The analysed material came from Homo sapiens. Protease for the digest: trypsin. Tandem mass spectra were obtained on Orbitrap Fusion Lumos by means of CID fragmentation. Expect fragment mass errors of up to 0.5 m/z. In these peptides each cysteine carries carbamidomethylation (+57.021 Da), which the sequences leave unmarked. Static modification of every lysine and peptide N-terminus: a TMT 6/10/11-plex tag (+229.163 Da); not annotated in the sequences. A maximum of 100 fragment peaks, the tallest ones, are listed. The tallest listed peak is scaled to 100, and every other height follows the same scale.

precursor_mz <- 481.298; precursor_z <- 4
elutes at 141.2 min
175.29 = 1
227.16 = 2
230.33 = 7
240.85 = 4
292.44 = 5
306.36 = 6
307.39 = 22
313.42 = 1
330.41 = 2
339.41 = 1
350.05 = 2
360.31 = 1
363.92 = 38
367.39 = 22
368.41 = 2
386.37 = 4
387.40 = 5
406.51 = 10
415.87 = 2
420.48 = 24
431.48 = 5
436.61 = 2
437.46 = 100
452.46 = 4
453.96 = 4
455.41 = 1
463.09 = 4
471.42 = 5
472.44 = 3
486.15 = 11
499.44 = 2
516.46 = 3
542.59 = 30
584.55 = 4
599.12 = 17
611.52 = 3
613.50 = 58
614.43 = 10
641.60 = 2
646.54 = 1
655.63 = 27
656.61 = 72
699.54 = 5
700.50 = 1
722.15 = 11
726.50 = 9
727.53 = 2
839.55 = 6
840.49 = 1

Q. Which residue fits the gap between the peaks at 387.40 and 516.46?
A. The step is 129.06; glutamate (E) has residue mass 129.04 and matches it.

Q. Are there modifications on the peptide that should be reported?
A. None to report.

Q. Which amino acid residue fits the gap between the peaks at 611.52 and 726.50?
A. The spacing of 114.98 matches aspartate (D), whose residue mass is 115.03.

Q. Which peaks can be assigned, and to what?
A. 240.85 b2++, 306.36 b3++, 307.39 y5++, 363.92 b4++, 367.39 b1, 368.41 b1 iso1, 387.40 y3, 420.48 b5++, 437.46 b7+++, 452.46 a2, 486.15 y6++, 499.44 y4-NH3, 516.46 y4, 542.59 y7++, 599.12 y8++, 611.52 b3, 613.50 y5, 614.43 y5 iso1, 655.63 b7++, 656.61 y9++, 722.15 y10++, 726.50 b4, 727.53 b4 iso1, 839.55 b5, 840.49 b5 iso1

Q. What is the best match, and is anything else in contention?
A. HLMDLLKPELVR
Certainty: 99%